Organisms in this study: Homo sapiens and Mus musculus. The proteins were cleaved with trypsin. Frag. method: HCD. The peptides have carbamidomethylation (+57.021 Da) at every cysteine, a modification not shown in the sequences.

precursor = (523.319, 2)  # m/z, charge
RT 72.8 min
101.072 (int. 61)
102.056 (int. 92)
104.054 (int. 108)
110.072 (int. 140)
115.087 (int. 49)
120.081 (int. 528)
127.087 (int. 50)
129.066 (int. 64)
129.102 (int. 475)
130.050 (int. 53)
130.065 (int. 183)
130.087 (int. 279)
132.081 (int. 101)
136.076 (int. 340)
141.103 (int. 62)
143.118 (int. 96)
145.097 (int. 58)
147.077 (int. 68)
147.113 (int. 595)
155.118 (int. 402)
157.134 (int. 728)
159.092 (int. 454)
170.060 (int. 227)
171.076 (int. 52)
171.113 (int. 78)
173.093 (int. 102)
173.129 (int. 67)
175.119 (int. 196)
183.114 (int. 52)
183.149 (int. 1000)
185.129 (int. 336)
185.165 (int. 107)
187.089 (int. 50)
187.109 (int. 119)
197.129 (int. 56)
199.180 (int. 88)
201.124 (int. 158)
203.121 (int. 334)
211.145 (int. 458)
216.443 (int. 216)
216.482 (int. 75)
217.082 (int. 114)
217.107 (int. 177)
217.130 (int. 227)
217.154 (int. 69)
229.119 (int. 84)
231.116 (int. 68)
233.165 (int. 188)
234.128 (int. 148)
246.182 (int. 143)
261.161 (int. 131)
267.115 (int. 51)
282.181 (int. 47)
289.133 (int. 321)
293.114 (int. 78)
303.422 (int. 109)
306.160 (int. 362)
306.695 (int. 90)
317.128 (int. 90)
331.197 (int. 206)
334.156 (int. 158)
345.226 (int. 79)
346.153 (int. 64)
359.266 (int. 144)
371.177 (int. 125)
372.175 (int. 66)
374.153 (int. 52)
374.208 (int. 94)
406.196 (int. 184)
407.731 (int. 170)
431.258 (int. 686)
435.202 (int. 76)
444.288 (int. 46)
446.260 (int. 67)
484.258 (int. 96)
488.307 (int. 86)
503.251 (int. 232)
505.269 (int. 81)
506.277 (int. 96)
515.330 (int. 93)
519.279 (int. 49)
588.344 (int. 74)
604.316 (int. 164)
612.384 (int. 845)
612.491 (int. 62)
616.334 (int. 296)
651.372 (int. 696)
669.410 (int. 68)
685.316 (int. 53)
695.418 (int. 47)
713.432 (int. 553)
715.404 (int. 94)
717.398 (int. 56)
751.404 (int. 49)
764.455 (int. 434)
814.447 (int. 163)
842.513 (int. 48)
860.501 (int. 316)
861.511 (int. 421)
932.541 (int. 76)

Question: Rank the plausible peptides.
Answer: LAPLYELVK
Estimated confidence: 99%

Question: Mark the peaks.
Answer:
102.056	Imm-E
129.102	y1-H2O
130.087	y1-NH3
136.076	Imm-Y
147.113	y1
157.134	a2
185.129	b2
246.182	y2
282.181	b3
359.266	y3
374.208	internal PLY
406.196	internal LYE
431.258	y7++
488.307	y4
503.251	internal PLYE
505.269	internal YELV
519.279	internal LYEL
616.334	internal PLYEL
651.372	y5
715.404	internal PLYELV
764.455	y6
861.511	y7
932.541	y8
Probably co-isolated: WFTPGIGIR/2 at m/z 523.79, with y1 175.119, b2 334.156, y3 345.226, b3 435.202, y5 515.330, y6 612.384, y7 713.432, y8 860.501